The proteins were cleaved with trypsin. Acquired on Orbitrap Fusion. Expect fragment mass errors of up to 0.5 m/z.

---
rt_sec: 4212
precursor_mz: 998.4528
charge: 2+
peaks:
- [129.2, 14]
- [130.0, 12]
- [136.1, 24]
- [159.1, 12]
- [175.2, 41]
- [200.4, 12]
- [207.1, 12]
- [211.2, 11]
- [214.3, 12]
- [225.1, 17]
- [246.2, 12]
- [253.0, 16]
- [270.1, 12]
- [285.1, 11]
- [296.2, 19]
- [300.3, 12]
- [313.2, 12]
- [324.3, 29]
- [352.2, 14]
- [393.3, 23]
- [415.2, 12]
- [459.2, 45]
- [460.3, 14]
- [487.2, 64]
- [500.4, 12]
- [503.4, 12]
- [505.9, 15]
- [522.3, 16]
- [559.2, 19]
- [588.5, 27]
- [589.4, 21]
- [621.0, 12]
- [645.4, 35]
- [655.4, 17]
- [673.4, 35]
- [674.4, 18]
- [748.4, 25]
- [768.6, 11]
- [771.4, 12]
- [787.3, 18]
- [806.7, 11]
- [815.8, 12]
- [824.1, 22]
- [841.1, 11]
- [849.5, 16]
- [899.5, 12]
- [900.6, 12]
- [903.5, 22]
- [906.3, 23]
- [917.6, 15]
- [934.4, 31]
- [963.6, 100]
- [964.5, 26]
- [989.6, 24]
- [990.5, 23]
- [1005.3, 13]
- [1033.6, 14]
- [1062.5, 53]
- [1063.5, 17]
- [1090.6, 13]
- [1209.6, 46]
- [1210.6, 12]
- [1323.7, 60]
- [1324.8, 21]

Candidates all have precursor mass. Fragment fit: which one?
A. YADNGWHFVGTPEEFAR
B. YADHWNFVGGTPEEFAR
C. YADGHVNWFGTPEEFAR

B, that is, YADHWNFVGGTPEEFAR.

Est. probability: 99%
Explained peaks:
963.6: y9
487.2: b4
1323.7: y12
1062.5: y10
1209.6: y11
459.2: a4
175.2: y1
673.4: b5
645.4: a5
934.4: b7
964.5: y9 M+1
748.4: y6
989.6: precursor-H2O^2
393.3: y3
906.3: y8 or a7
824.1: y14^2
1324.8: y12 M+1
787.3: b6
674.4: b5 M+1
1063.5: y10 M+1
655.4: b5-H2O
522.3: y4
849.5: y7
1033.6: b8
1090.6: b9
159.1: imm. W
207.1: a2
246.2: y2
1210.6: y11 M+1